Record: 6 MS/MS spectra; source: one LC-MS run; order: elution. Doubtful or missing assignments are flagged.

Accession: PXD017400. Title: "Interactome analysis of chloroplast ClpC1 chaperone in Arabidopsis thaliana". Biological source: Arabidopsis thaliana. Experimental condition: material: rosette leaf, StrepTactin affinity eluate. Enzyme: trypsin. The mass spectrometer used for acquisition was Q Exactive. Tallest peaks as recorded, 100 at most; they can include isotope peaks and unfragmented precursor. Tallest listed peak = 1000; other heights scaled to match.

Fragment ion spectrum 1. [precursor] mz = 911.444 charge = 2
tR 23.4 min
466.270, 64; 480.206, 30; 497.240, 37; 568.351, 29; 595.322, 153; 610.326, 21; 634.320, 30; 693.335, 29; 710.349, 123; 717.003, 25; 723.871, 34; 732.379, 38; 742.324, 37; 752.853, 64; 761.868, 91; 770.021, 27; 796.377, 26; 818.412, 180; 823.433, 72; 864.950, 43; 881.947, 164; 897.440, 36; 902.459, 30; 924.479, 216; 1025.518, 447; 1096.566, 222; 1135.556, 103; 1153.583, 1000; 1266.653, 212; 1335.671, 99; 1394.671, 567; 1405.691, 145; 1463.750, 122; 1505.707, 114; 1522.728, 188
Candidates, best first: unassigned

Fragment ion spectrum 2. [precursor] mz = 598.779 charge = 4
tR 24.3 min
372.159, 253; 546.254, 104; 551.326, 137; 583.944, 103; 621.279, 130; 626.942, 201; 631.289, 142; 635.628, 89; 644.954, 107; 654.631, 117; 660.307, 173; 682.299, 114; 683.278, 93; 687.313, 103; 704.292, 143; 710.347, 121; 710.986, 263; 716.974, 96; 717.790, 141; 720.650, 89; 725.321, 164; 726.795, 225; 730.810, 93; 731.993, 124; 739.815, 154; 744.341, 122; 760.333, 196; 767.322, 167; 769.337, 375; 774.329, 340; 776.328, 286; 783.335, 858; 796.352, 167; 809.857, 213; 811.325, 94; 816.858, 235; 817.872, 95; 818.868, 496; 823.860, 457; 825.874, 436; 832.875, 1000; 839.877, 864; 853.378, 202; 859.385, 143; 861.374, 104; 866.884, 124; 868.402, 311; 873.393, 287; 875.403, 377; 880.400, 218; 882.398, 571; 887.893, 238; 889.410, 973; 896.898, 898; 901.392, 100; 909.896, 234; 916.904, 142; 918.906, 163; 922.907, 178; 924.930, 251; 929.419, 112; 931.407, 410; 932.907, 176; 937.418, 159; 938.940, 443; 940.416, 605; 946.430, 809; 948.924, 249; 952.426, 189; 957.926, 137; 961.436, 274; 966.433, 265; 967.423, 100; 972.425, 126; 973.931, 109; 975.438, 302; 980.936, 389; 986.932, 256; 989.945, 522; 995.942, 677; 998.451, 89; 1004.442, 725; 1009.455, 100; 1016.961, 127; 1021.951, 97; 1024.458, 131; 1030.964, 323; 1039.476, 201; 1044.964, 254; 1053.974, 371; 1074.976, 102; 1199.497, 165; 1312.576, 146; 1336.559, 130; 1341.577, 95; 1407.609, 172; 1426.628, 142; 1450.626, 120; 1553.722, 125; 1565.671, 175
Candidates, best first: none found

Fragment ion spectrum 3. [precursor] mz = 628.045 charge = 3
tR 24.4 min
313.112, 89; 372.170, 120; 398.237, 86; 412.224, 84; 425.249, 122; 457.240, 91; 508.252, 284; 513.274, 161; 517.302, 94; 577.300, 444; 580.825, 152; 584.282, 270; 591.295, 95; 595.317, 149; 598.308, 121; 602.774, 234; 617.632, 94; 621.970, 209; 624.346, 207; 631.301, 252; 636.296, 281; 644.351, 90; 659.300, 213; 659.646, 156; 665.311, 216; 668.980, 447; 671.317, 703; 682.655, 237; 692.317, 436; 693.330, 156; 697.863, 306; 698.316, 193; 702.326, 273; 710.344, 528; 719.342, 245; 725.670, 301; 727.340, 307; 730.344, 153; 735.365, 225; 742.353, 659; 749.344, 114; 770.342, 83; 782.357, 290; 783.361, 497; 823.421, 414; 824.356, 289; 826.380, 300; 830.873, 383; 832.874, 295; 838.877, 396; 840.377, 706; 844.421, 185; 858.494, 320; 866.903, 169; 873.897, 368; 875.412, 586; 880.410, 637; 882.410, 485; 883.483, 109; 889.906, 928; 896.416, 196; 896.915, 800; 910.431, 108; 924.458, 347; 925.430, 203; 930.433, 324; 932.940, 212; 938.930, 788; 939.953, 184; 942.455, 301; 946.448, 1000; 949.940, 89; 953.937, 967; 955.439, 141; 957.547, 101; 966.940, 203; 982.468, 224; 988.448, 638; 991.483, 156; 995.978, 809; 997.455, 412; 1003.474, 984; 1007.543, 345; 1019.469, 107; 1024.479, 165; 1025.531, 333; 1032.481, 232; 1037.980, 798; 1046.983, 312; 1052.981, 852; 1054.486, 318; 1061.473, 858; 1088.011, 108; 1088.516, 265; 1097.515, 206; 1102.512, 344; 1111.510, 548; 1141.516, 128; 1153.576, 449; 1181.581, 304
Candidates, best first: unidentified

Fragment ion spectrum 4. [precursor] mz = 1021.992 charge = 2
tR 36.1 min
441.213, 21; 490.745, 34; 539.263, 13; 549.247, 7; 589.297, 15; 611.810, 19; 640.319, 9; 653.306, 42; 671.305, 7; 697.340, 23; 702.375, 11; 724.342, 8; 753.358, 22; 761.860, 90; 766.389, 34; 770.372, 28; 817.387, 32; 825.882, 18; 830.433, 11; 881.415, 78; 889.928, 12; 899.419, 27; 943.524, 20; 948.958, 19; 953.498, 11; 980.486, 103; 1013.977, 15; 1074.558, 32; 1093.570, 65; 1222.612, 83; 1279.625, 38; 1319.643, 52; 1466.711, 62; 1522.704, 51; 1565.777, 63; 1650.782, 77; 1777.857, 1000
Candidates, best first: unknown

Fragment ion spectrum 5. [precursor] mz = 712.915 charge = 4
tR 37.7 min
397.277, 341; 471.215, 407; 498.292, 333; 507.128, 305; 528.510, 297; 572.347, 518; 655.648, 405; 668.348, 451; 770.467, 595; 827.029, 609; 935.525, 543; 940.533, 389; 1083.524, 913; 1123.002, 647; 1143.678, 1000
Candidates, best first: {"LGHNFVGTEQILLGLIGEGTGIAAKVLK": "tentative"}
Assigned peaks:
y12 1143.678
y12++ 572.347
y16++ 770.467
y17++ 827.029
b6 668.348
b10 1083.524

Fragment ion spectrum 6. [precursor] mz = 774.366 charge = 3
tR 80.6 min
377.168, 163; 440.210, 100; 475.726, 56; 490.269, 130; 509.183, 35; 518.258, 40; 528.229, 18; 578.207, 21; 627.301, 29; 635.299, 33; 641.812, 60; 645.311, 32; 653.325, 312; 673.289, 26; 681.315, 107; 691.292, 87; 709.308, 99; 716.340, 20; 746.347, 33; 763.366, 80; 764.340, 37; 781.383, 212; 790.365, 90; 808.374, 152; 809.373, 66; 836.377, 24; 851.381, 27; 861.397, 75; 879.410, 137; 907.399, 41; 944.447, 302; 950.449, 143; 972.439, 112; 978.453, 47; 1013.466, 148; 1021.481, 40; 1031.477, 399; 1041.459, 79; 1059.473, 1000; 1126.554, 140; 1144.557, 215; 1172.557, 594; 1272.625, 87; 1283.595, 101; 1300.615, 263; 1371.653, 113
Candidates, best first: none found